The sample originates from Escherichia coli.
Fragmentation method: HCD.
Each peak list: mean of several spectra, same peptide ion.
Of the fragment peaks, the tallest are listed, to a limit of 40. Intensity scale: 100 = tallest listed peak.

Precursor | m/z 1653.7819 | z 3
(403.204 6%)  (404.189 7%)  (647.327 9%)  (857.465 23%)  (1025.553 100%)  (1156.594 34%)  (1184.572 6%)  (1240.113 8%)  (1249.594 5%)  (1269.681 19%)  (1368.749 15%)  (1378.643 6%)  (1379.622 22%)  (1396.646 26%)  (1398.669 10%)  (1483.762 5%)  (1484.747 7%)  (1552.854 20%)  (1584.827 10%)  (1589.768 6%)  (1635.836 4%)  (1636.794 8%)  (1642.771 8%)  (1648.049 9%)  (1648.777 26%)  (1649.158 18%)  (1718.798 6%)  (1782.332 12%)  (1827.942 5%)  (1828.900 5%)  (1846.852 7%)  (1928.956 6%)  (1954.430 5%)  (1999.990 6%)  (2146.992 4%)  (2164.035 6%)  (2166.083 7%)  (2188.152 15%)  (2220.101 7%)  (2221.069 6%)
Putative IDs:
* QSPDINQGVDRADPLEQGAGDQGLMFGYATNETDVLMPAPITYAHR | 90%
Mods: none
Molecular formula: C213H328N60O73S2
Theoretical neutral mass: 4958.3240 Da
Matched intensity: 68%
Cleavages seen: 14 of 45
Organism: Escherichia coli
Assigned peaks:
(403.204 6%)[?]  (404.189 7%)[?]  (647.327 9%)[y5]  (857.465 23%)[y7]  (1025.553 100%)[y9]  (1156.594 34%)[y10]  (1184.572 6%)[?]  (1240.113 8%)[?]  (1249.594 5%)[y22^2]  (1269.681 19%)[y11]  (1368.749 15%)[y12]  (1378.643 6%)[b13-H2O]  (1379.622 22%)[b13-NH3]  (1396.646 26%)[b13]  (1398.669 10%)[y25^2]  (1483.762 5%)[y13]  (1484.747 7%)[y13 13C]  (1552.854 20%)[?]  (1584.827 10%)[y14]  (1589.768 6%)[b15-NH3]  (1635.836 4%)[?]  (1636.794 8%)[?]  (1642.771 8%)[?]  (1648.049 9%)[?]  (1648.777 26%)[?]  (1649.158 18%)[?]  (1718.798 6%)[b16-NH3]  (1782.332 12%)[y33^2]  (1827.942 5%)[?]  (1828.900 5%)[?]  (1846.852 7%)[b17-NH3]  (1928.956 6%)[y17]  (1954.430 5%)[?]  (1999.990 6%)[y18]  (2146.992 4%)[b21-NH3]  (2164.035 6%)[?]  (2166.083 7%)[?]  (2188.152 15%)[?]  (2220.101 7%)[y20]  (2221.069 6%)[y20 13C]